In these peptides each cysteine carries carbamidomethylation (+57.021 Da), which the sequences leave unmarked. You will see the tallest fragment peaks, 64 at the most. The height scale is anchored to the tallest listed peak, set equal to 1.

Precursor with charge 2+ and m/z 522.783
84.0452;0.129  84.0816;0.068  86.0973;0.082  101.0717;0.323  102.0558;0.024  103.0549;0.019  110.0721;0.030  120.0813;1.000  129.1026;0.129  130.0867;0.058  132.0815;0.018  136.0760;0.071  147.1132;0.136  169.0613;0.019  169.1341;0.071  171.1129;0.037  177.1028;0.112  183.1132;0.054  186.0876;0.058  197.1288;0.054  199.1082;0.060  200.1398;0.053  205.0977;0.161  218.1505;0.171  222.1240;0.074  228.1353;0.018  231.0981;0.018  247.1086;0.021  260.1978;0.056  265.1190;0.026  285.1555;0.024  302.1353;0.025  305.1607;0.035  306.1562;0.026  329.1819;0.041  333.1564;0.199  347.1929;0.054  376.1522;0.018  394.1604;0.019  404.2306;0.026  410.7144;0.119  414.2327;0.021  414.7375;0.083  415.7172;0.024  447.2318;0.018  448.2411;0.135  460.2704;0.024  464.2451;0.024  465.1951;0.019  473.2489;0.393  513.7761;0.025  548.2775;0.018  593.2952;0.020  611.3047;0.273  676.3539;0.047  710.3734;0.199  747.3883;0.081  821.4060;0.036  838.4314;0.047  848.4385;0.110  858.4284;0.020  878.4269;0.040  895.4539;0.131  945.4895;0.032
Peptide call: VPTASEAELK (prob. 99%)
Mods: none
Formula: C45H77N11O17
Matched intensity: 28%
From protein: Lactosylceramide alpha-2,3-sialyltransferase (St3gal5, O88829)
Residues: 147-156
Order taken from the database: S5-E8
Fragment assignments: E-H2O immonium = 84.0452, K-NH3 immonium = 84.0816, L/I immonium = 86.0973, E immonium = 102.0558, y1-H2O = 129.1026, y1-NH3 = 130.0867, y1 = 147.1132, a2 = 169.1341, b2 = 197.1288, y2 = 260.1978, y8-H2O²⁺ = 415.7172, y9-H2O²⁺ = 464.2451, y9²⁺ = 473.2489, precursor-H2O²⁺ = 513.7761, y6 = 676.3539, y7 = 747.3883, y8 = 848.4385, y9 = 945.4895
Looks chimeric with: FGQVYTEAK, 2+, precursor 521.76. Ions: b2 = 205.0977, y2 = 218.1505, b3 = 333.1564, y3 = 347.1929, y4 = 448.2411, y5 = 611.3047, y6 = 710.3734, y7 = 838.4314, y8 = 895.4539

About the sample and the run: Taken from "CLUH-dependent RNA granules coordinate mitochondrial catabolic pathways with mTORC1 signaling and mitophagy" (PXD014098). The sample originates from Mus musculus. Sample conditions: material: primary hepatocytes; genotype: liver-specific Cluh knockout. Protein cleavage by trypsin. Mass spectrometer: Q Exactive. Fragmentation method: HCD.